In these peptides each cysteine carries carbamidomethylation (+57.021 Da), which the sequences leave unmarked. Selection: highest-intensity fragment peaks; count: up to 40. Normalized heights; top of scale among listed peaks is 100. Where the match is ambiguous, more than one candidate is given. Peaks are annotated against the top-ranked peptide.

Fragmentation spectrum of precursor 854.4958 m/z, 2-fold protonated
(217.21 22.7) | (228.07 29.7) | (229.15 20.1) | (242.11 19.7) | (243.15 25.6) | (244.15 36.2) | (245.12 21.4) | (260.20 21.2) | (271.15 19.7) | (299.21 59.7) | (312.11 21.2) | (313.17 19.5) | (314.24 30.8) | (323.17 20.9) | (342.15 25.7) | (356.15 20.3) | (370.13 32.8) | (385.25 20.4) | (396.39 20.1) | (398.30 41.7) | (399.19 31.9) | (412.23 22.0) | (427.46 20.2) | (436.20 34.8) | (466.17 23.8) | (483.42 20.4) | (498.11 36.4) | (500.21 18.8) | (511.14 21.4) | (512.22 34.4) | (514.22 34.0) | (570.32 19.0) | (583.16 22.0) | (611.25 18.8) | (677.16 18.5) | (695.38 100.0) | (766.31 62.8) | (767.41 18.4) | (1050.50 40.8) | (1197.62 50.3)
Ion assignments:
y2 260.20
y7 695.38
y8 766.31
y11 1050.50
y12 1197.62
b3 228.07
b4 299.21
b5 398.30
b6 511.14
y2-H2O 242.11
y2-NH3 243.15
y3-NH3 356.15
a4 271.15
a5 370.13
a6 or y5-H2O 483.42
y8 M+1 767.41
ID: GGLAVLFGNLAPD[Dehydrated]GAIIK [less likely]
Precursor neutral mass: 1706.977 Da

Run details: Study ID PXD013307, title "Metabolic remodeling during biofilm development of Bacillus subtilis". Derived from Bacillus subtilis subsp. subtilis NCIB 3610 = ATCC 6051 = DSM 10. Sample details: strain: NCIB 3610; material: pellicle biofilm cells; time: 28 h. Digested with trypsin. Fragmentation | HCD. The fragment scans are low resolution (about ±0.5 m/z).